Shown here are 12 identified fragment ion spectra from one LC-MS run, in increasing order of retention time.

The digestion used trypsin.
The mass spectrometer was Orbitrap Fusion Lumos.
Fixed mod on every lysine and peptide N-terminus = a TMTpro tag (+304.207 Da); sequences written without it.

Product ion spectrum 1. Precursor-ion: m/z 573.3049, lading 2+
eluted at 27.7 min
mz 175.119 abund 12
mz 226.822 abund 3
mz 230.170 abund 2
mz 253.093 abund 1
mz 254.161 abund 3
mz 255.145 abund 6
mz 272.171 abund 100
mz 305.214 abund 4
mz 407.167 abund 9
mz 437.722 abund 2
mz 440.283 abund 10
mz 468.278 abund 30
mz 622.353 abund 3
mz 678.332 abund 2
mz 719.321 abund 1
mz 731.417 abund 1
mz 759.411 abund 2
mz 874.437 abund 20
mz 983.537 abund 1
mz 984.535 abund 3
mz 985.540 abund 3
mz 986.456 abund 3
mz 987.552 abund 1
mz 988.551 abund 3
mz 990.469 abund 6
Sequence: YPGHDPR (prob. 98%)
Cleavages seen: 5 of 6; Order not fixed by the main ion series: P2-G3
Explained peaks:
175.119: y1
272.171: y2
678.332: y6
468.278: b1
622.353: b3
759.411: b4
874.437: b5
437.722: b5 2+
254.161: y2-H2O
255.145: y2-NH3
440.283: a1
731.417: a4
253.093: int. HD
407.167: int. PGHD
305.214: tag ion

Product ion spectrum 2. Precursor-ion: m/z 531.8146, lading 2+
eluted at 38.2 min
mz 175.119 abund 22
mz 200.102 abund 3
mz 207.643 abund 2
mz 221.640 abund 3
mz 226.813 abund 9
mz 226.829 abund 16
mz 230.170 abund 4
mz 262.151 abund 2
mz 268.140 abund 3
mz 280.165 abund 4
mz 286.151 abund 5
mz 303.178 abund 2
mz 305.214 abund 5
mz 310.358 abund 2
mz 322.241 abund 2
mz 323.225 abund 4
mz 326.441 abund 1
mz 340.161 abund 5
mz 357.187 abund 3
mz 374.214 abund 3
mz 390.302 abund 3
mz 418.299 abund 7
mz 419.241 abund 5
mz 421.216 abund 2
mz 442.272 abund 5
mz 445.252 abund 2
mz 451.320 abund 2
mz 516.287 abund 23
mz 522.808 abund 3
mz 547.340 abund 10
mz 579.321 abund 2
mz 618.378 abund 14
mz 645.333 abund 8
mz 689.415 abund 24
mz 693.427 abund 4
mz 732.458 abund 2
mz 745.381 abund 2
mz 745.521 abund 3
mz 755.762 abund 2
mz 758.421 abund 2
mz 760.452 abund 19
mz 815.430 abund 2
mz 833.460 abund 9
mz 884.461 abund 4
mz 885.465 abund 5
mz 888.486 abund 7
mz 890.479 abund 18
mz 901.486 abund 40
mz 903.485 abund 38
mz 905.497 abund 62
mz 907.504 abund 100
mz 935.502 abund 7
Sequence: LEAAAQR (prob. 95%)
Cleavages seen: 6 of 6; Order not fixed by the main ion series: none
Explained peaks:
175.119: y1
303.178: y2
374.214: y3
445.252: y4
516.287: y5
645.333: y6
418.299: b1
547.340: b2
618.378: b3
689.415: b4
760.452: b5
286.151: y2-NH3
357.187: y3-NH3
390.302: a1
732.458: a5
522.808: prec-H2O 2+
305.214: tag ion

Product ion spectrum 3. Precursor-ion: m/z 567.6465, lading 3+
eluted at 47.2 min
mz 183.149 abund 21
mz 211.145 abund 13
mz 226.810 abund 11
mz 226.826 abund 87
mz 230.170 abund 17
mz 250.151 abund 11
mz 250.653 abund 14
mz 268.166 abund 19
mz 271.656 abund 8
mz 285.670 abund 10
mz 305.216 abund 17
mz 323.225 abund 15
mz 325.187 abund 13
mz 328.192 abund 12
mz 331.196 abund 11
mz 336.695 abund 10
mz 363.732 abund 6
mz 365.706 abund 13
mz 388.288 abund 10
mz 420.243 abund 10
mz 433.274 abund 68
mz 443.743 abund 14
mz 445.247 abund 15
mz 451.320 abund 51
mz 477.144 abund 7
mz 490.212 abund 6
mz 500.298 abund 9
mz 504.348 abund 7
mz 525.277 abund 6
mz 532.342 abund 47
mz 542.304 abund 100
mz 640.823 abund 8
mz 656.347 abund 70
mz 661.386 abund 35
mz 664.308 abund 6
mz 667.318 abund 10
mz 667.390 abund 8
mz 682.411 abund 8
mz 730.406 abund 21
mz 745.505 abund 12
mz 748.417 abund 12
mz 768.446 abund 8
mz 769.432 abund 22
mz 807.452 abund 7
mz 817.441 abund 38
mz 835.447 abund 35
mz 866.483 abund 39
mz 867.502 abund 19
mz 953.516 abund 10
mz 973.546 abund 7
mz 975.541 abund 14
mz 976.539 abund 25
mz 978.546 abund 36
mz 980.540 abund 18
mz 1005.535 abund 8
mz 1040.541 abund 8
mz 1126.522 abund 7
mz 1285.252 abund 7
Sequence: QVESSPLNPAQAR (prob. 99%)
Cleavages seen: 9 of 12; Order not fixed by the main ion series: A10-R13
Explained peaks:
445.247: y4
542.304: y5
271.656: y5 2+
656.347: y6
769.432: y7
866.483: y8
953.516: y9
1040.541: y10
433.274: b1
532.342: b2
661.386: b3
748.417: b4
835.447: b5
525.277: y5-NH3
730.406: b4-H2O
817.441: b5-H2O
504.348: a2
807.452: a5
183.149: int. PL-CO
211.145: int. PL
325.187: int. PLN
305.216: tag ion

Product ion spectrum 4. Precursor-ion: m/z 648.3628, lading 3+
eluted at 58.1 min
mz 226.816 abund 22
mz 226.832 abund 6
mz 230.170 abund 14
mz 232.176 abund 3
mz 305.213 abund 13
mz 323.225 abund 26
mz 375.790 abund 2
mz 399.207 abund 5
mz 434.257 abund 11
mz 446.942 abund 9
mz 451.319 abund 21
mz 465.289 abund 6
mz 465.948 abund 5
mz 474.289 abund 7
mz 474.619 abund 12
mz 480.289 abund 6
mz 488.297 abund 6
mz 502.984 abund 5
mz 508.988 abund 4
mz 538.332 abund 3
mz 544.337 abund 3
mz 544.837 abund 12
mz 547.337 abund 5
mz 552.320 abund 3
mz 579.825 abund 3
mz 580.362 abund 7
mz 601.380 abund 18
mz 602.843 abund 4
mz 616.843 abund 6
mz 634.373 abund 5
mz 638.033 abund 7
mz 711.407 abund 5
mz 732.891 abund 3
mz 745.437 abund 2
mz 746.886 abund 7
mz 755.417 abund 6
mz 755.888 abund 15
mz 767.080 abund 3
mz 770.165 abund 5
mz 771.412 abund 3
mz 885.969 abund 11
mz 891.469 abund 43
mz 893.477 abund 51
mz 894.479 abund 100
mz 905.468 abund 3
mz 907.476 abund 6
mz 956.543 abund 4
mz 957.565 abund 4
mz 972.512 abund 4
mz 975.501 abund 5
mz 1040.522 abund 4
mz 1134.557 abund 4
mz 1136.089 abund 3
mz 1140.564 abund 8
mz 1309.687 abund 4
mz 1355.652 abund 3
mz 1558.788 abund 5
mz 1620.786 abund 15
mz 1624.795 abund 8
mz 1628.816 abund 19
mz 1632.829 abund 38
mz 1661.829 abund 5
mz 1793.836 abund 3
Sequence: EISLRAEEMEK (prob. 90%)
Cleavages seen: 8 of 10; Order not fixed by the main ion series: L4-R5, A6-E7
Explained peaks:
451.319: y1
580.362: y2
711.407: y3
1040.522: y6
755.417: y10 2+
434.257: b1
547.337: b2
634.373: b3
552.320: b7 2+
616.843: b8 2+
746.886: b10 2+
957.565: b6-NH3
305.213: tag ion

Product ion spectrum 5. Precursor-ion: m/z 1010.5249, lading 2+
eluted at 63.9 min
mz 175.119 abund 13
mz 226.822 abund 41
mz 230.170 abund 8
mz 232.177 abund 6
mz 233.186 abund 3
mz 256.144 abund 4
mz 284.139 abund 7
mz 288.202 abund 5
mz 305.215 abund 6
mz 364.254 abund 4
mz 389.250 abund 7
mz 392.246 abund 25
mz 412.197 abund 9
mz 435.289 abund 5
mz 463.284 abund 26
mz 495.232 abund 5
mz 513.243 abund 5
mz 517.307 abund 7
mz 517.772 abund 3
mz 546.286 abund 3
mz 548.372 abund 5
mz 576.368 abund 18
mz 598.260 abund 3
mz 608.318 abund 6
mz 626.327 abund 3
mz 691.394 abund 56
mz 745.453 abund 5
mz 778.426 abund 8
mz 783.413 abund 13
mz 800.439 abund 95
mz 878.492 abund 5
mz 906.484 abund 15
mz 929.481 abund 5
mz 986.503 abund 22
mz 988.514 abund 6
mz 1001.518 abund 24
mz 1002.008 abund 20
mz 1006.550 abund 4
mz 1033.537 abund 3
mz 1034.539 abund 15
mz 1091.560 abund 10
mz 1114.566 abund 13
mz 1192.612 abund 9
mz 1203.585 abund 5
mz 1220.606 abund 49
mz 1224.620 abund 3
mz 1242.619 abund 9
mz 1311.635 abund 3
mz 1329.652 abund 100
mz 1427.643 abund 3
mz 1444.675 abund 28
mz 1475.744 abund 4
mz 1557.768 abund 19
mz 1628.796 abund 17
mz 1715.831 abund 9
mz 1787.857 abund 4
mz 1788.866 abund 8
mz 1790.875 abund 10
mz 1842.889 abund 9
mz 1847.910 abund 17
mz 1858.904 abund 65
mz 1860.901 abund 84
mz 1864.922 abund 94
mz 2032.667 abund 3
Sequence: SALDSQQGEPWQTIR (prob. 99%)
Cleavages seen: 13 of 14; Order not fixed by the main ion series: P10-W11
Explained peaks:
175.119: y1
288.202: y2
389.250: y3
517.307: y4
800.439: y6
929.481: y7
986.503: y8
1114.566: y9
1242.619: y10
1329.652: y11
1444.675: y12
1557.768: y13
1628.796: y14
392.246: b1
463.284: b2
576.368: b3
691.394: b4
778.426: b5
906.484: b6
1034.539: b7
1091.560: b8
1220.606: b9
783.413: y6-NH3
1224.620: y10-H2O
1311.635: y11-H2O
1427.643: y12-NH3
1203.585: b9-NH3
1715.831: b13-NH3
364.254: a1
435.289: a2
548.372: a3
878.492: a6
1006.550: a7
1192.612: a9
1001.518: prec-H2O 2+
1002.008: prec-NH3 2+
256.144: int. PW-CO
284.139: int. PW
412.197: int. PWQ
513.243: int. PWQT
626.327: int. PWQTI
305.215: tag ion

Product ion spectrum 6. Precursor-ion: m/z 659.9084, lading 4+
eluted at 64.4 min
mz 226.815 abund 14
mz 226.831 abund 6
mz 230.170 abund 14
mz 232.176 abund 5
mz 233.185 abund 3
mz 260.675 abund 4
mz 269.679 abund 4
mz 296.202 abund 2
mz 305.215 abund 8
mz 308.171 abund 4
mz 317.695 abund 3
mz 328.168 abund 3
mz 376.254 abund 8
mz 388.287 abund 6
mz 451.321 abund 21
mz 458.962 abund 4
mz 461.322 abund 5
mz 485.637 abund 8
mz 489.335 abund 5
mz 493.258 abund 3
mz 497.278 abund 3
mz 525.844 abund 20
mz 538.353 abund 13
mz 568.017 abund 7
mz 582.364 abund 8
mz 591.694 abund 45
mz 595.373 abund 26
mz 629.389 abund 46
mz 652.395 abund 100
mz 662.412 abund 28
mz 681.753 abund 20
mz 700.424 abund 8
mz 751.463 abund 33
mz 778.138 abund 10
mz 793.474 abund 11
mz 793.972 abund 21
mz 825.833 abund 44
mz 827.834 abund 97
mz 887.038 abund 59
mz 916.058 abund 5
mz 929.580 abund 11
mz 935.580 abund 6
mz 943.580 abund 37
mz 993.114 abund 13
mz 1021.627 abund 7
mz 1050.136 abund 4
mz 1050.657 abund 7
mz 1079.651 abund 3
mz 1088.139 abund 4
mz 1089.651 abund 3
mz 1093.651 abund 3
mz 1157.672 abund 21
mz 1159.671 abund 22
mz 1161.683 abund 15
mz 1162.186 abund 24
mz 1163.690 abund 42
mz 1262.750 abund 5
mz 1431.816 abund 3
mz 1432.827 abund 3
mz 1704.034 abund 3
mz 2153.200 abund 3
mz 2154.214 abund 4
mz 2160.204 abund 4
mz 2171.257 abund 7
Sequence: ALKEPARPMVAIVGGSK (prob. 99%)
Cleavages seen: 12 of 16; Order not fixed by the main ion series: P5-R7, P8-V10
Explained peaks:
451.321: y1
538.353: y2
269.679: y2 2+
595.373: y3
652.395: y4
751.463: y5
935.580: y7
1262.750: y10
793.972: y13 2+
376.254: b1
489.335: b2
461.322: b3 2+
525.844: b4 2+
458.962: b7 3+
568.017: b10 3+
887.038: b11 2+
591.694: b11 3+
943.580: b12 2+
629.389: b12 3+
993.114: b13 2+
662.412: b13 3+
1021.627: b14 2+
1050.136: b15 2+
700.424: b15 3+
1093.651: b16 2+
260.675: y2-H2O 2+
317.695: y4-H2O 2+
793.474: b9-NH3 2+
328.168: int. PMV
305.215: tag ion

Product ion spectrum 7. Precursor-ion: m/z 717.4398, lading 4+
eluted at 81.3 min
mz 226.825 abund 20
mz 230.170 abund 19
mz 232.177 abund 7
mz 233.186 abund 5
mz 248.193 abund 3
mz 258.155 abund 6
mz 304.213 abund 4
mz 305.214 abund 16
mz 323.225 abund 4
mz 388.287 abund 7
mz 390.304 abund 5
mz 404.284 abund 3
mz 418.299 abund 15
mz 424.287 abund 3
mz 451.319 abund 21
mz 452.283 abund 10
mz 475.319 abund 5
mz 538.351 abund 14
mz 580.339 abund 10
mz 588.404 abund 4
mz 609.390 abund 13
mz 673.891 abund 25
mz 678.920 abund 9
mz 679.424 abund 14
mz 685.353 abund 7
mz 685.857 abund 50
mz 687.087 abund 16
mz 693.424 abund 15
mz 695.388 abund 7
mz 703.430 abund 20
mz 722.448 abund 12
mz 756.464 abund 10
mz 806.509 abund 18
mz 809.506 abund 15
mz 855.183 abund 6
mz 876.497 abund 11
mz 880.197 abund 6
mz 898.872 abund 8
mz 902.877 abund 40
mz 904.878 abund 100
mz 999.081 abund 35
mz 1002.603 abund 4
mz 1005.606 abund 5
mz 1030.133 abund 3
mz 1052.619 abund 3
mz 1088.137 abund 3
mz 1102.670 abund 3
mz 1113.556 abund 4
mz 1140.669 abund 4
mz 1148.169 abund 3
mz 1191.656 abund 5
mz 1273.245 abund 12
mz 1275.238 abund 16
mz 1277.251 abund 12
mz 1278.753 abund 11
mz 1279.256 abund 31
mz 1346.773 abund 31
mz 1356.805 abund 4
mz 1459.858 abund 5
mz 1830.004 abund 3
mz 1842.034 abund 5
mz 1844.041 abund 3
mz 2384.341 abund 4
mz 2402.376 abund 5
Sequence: LGIDFLKDKDSLASK (prob. 99%)
Cleavages seen: 9 of 14; Order not fixed by the main ion series: F5-D8, K9-D10, S11-L12
Explained peaks:
451.319: y1
538.351: y2
609.390: y3
809.506: y5
678.920: y7 2+
418.299: b1
475.319: b2
588.404: b3
703.430: b4
390.304: a1
305.214: tag ion
679.424: y7 2+ M+1

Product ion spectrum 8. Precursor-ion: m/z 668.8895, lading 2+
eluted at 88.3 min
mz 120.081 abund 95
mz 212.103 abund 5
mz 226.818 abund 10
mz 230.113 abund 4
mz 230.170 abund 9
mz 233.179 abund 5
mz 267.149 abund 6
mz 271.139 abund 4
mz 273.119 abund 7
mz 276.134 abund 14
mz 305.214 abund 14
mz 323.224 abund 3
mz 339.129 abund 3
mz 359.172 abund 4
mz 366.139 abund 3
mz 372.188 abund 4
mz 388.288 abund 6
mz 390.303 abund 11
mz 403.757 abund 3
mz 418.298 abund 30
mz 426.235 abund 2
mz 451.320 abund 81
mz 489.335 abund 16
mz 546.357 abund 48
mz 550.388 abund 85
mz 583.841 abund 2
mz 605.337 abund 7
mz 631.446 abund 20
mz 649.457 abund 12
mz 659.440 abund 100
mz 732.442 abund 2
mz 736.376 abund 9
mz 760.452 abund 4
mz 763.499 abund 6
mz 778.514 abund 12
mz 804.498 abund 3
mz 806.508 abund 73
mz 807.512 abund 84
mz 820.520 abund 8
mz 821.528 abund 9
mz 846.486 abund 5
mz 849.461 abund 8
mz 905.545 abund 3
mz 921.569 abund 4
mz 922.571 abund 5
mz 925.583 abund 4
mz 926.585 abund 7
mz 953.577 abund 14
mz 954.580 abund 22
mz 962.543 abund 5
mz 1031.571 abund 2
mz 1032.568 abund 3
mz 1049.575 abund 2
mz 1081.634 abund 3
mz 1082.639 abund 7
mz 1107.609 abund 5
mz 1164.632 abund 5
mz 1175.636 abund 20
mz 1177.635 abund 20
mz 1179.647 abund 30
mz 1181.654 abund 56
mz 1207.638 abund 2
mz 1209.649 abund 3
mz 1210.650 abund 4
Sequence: WNMLLSLR (prob. 85%) / other (prob. 15%)
Cleavages seen: 6 of 7; Order not fixed by the main ion series: L7-R8
Explained peaks:
732.442: y6
846.486: y7
605.337: b2
736.376: b3
849.461: b4
962.543: b5
1049.575: b6
1031.571: b6-H2O
305.214: tag ion
Probable second peptide in the scan: IAGLFFQTGNVVK (3+), giving y1 451.320, b2 489.335, b3 546.357, y2 550.388, y3 649.457, b4 659.440, y4 763.499, b5 806.508, y5 820.520, y6 921.569, b6 953.577, b7 1081.634

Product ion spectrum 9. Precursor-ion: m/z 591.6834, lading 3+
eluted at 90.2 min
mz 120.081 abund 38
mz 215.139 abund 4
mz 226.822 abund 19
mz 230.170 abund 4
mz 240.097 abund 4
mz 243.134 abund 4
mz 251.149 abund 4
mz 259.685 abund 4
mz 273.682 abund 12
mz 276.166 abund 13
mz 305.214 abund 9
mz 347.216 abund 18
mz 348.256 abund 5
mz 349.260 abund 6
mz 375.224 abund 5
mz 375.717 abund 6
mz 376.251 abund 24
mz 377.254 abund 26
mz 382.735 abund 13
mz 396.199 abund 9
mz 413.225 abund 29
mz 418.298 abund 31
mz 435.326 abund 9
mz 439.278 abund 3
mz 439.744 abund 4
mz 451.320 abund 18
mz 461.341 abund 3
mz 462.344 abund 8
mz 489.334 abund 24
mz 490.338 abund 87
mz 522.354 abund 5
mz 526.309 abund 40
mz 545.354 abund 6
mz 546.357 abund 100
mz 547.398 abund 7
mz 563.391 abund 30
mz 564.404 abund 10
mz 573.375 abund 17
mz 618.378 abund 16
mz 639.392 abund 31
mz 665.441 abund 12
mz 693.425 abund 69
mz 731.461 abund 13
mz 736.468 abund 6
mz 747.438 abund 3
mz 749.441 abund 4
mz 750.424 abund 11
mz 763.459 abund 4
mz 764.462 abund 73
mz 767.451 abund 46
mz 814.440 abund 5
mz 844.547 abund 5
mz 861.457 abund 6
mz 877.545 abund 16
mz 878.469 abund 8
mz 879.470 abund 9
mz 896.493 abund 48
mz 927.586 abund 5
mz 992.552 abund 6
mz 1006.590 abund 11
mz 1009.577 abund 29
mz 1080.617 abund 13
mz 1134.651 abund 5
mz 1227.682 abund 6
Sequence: LQFALEQLLHTR (prob. 99%)
Cleavages seen: 10 of 11; Order not fixed by the main ion series: T11-R12
Explained peaks:
276.166: y2
413.225: y3
526.309: y4
639.392: y5
767.451: y6
896.493: y7
1009.577: y8
1080.617: y9
1227.682: y10
418.298: b1
546.357: b2
693.425: b3
764.462: b4
877.545: b5
1006.590: b6
1134.651: b7
749.441: b10 2+
396.199: y3-NH3
750.424: y6-NH3
375.224: y6-H2O 2+
375.717: y6-NH3 2+
879.470: y7-NH3
439.744: y7-H2O 2+
992.552: y8-NH3
747.438: b4-NH3
736.468: a4
215.139: int. LE-CO
243.134: int. LE
251.149: int. LH
120.081: Imm-F
305.214: tag ion

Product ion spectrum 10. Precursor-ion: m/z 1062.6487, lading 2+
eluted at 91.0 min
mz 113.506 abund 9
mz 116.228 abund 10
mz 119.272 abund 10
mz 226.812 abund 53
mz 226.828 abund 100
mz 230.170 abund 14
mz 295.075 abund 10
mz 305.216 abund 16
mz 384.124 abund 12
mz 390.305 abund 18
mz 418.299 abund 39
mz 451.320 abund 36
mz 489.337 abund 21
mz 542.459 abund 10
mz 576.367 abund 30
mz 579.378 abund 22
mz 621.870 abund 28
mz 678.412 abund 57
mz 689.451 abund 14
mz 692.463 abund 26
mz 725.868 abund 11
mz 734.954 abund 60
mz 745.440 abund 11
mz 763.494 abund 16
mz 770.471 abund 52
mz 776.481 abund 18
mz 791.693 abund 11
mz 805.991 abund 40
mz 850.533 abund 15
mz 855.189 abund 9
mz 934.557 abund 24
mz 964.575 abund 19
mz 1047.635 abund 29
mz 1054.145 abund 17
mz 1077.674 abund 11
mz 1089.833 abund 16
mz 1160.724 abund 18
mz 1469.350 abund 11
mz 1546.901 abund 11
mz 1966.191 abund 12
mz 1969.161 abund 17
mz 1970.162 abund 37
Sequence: LASLSSALLNSALQK (prob. 99%)
Cleavages seen: 13 of 14; Order not fixed by the main ion series: S6-A7
Explained peaks:
451.320: y1
579.378: y2
692.463: y3
763.494: y4
850.533: y5
964.575: y6
418.299: b1
489.337: b2
576.367: b3
689.451: b4
776.481: b5
934.557: b7
1047.635: b8
1160.724: b9
390.305: a1
1054.145: prec-NH3 2+
305.216: tag ion

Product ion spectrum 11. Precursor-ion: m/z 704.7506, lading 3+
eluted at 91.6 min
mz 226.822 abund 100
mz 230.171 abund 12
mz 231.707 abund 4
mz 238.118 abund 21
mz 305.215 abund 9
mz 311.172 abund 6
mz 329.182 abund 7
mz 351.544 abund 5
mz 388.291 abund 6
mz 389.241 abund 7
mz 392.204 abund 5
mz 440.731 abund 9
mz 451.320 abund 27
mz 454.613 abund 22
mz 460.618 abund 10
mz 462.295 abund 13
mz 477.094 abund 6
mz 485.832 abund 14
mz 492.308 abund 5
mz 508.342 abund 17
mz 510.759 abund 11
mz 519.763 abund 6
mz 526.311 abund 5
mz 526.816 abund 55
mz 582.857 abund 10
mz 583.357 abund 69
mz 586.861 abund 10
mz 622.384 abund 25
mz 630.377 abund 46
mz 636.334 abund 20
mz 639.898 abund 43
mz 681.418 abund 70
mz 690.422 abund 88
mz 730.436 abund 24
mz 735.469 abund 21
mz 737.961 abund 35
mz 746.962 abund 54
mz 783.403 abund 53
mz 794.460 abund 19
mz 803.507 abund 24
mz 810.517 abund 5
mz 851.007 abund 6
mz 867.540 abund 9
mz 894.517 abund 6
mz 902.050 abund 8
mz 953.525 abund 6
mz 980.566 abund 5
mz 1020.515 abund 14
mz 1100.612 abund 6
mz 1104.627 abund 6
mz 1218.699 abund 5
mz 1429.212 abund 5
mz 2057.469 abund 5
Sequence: MAEFPASLLILNGK (prob. 90%)
Cleavages seen: 6 of 13; Order not fixed by the main ion series: M1-E3, P5-I10
Explained peaks:
451.320: y1
508.342: y2
622.384: y3
735.469: y4
636.334: b3
783.403: b4
1020.515: b7-H2O
305.215: tag ion

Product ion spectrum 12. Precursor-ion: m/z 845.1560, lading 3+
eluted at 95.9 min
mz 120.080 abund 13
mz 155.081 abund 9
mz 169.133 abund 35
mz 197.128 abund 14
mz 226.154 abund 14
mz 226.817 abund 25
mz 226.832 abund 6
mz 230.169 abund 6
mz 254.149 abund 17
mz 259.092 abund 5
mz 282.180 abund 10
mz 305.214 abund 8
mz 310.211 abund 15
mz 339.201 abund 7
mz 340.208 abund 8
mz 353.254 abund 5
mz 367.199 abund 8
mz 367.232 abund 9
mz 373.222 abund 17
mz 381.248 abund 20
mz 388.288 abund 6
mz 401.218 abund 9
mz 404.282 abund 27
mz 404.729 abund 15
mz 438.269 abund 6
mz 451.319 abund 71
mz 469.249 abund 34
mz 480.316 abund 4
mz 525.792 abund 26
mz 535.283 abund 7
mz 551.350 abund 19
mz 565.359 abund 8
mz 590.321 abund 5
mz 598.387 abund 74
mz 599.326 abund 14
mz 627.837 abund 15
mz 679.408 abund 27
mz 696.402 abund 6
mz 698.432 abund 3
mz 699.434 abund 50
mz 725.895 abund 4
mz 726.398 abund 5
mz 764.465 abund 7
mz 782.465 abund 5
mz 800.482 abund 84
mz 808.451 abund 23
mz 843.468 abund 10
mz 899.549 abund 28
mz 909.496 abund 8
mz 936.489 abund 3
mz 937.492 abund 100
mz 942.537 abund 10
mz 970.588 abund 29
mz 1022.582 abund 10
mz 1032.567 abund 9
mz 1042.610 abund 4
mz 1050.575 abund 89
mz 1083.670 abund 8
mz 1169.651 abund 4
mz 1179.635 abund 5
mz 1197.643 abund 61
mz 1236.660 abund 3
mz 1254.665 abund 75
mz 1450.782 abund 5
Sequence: VFQEEIFGPVLAVTTFK (prob. 99%)
Cleavages seen: 15 of 16; Order not fixed by the main ion series: P9-V10
Explained peaks:
451.319: y1
598.387: y2
699.434: y3
800.482: y4
899.549: y5
970.588: y6
1083.670: y7
404.282: b1
551.350: b2
679.408: b3
808.451: b4
937.492: b5
1050.575: b6
1197.643: b7
1254.665: b8
1450.782: b10
782.465: y4-H2O
1032.567: b6-H2O
1179.635: b7-H2O
1236.660: b8-H2O
909.496: a5
1022.582: a6
1169.651: a7
155.081: int. GP
169.133: int. PV-CO
197.128: int. PV
254.149: int. GPV
259.092: int. EE
310.211: int. PVL
367.232: int. GPVL
381.248: int. PVLA
401.218: int. FGPV
480.316: int. PVLAV
120.080: Imm-F
305.214: tag ion